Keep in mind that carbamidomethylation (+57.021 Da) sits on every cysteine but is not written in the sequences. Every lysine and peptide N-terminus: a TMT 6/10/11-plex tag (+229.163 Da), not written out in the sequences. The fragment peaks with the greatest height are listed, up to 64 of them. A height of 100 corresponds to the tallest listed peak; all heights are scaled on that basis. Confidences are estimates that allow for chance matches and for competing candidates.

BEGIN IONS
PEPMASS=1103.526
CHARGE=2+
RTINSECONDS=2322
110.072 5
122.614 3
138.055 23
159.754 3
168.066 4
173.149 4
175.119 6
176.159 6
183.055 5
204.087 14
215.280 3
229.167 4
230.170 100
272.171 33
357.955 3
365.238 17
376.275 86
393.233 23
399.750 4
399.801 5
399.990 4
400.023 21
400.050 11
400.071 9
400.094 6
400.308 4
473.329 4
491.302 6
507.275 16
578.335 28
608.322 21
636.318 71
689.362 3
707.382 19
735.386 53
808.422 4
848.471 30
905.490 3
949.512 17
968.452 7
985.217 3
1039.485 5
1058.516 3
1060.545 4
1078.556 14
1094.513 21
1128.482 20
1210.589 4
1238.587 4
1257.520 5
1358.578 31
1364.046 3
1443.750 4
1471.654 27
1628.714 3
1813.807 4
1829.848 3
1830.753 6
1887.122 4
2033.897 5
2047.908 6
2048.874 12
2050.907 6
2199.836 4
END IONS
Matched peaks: cleaved tag = 230.170, a1 = 365.238, y1 = 376.275, b1 = 393.233, y2 = 491.302, b2 = 507.275, y3 = 578.335, a3 = 608.322, b3 = 636.318, y4-H2O = 689.362, y4 = 707.382, b4 = 735.386, y5 = 808.422, b5 = 848.471, b6 = 949.512, y6 = 968.452, b7-H2O = 1060.545, b7 = 1078.556, parent-H2O++ = 1094.513, y7 = 1128.482, a8 = 1210.589, b8 = 1238.587, y8 = 1257.520, y9 = 1358.578, y10 = 1471.654, b11 = 1628.714, y13 = 1813.807, b13 = 1830.753
Sequences that fit: {"YNEVLTQ(deam)CCTESDK": "firm"}
Molecular formula: C86[13C]8H150N20[15N]2O34S2 | Monoisotopic mass: 2205.0335 Da | Explained intensity: 72% | Bond coverage: 13 of 13 | Source protein: Albumin (Alb, P02770) | Protein's organism: Rattus norvegicus | Measured neutral mass: 2205.037 Da | Stretches of unproven order: none

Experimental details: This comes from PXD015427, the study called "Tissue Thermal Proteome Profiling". The sample material stems from Rattus norvegicus. The digestion used trypsin. Peptides were fragmented with HCD and the spectra were recorded on Q Exactive.